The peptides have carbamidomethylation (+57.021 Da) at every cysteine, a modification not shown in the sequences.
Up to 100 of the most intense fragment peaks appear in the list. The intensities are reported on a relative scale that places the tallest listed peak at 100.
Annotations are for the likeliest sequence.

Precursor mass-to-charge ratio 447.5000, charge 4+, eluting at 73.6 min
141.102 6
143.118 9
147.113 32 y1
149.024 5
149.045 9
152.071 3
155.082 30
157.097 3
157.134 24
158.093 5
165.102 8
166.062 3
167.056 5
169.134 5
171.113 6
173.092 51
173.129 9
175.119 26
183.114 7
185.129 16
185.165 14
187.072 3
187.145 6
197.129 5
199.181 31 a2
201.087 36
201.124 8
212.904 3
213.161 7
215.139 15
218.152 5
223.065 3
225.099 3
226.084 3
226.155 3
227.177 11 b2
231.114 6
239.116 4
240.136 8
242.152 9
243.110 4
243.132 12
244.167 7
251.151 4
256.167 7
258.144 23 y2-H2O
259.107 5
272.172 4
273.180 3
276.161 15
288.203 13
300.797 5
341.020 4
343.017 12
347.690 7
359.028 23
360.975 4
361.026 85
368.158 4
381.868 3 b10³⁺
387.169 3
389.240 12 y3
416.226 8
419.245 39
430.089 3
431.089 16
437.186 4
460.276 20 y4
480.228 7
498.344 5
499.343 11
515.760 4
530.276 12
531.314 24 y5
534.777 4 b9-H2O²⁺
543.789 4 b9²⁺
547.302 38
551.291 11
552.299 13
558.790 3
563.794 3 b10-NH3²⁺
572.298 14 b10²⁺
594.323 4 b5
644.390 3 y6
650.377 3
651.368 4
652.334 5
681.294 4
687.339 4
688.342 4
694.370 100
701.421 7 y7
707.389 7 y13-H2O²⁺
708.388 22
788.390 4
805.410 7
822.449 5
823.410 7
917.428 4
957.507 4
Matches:
1. LLETHIHNQGLAAIEK, probability 0.99
Modifications: none | Formula: C79H131N23O24 | Share of listed intensity explained: 17% | Bonds covered: 8 of 15 | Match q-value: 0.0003 | Source protein: Cullin-1 (Cul1, A0A8I5Y0H0) | Neutral mass: 1785.971 Da | Residues the ladder does not order: E3-H5, I6-Q9, I14-E15

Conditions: The specimen is from Rattus norvegicus. The digestion used trypsin. Fragmentation: HCD; instrument: Q Exactive.